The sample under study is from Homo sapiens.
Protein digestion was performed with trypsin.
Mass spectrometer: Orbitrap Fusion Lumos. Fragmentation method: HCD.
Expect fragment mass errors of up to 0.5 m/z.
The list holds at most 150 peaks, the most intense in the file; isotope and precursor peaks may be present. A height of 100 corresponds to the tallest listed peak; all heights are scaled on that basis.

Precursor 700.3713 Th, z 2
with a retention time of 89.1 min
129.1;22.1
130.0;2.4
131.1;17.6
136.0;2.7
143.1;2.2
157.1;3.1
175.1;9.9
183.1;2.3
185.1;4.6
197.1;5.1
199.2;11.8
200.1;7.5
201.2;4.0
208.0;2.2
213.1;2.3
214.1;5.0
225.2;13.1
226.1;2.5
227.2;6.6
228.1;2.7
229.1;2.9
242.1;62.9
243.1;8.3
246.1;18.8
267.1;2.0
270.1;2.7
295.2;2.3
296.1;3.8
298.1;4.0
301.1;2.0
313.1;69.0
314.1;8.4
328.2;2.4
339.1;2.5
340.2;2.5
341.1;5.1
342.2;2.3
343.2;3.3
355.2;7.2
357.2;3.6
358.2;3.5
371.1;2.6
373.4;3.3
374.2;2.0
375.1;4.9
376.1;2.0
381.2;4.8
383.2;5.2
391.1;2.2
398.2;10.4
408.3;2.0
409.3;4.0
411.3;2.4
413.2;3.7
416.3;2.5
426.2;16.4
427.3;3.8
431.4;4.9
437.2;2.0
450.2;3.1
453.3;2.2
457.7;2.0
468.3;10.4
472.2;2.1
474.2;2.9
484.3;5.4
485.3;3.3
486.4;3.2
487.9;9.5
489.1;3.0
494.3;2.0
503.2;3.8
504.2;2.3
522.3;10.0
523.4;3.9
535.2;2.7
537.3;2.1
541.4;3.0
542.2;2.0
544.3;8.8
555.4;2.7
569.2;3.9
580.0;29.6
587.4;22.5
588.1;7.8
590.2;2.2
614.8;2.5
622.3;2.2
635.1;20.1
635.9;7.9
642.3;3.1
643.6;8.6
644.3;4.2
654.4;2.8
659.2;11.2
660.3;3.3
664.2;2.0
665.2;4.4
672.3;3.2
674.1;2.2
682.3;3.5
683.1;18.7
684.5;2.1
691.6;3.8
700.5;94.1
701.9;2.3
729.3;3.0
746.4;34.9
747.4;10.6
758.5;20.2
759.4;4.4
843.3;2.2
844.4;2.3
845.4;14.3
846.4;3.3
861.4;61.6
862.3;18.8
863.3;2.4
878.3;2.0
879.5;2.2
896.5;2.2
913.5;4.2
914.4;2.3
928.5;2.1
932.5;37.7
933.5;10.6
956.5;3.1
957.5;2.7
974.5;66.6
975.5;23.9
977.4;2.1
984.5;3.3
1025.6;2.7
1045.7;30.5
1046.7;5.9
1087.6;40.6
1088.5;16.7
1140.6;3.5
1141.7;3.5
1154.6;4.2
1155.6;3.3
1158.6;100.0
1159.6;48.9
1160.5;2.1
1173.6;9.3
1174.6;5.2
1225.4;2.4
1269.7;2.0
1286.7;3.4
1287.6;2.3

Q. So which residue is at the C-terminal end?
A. R = arginine.

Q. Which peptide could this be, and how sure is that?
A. {"LQALIDSHFEAR": "99%"}

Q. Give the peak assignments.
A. 157.1 [y1-H2O], 175.1 [y1], 214.1 [a2], 225.2 [b2-NH3], 242.1 [b2], 246.1 [y2], 295.2 [b3-H2O], 296.1 [b3-NH3], 313.1 [b3], 357.2 [y3-H2O], 375.1 [y3], 398.2 [a4], 408.3 [b4-H2O], 409.3 [b4-NH3], 426.2 [b4], 427.3 [b4 iso1], 487.9 [y8++], 522.3 [y4 or b5-NH3], 544.3 [y9++], 580.0 [y10++], 642.3 [y5-NH3], 654.4 [b6], 659.2 [y5], 660.3 [y5 iso1], 746.4 [y6], 747.4 [y6 iso1], 843.3 [y7-H2O], 844.4 [y7-NH3], 861.4 [y7], 862.3 [y7 iso1], 956.5 [y8-H2O], 974.5 [y8], 975.5 [y8 iso1], 1025.6 [b9], 1087.6 [y9], 1088.5 [y9 iso1], 1140.6 [y10-H2O], 1154.6 [b10], 1155.6 [b10 iso1], 1158.6 [y10], 1159.6 [y10 iso1], 1286.7 [y11], 1287.6 [y11 iso1]

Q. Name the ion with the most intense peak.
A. The peak at m/z 1158.6 comes from y10, that is, the last 10 residues (ALIDSHFEAR), charge 1+.

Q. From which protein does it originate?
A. Troponin T, fast skeletal muscle (TNNT3, P45378), residues 82 to 93.

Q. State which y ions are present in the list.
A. y1, y2, y3, y5, y6, y7, y8, y9, y10 and y11.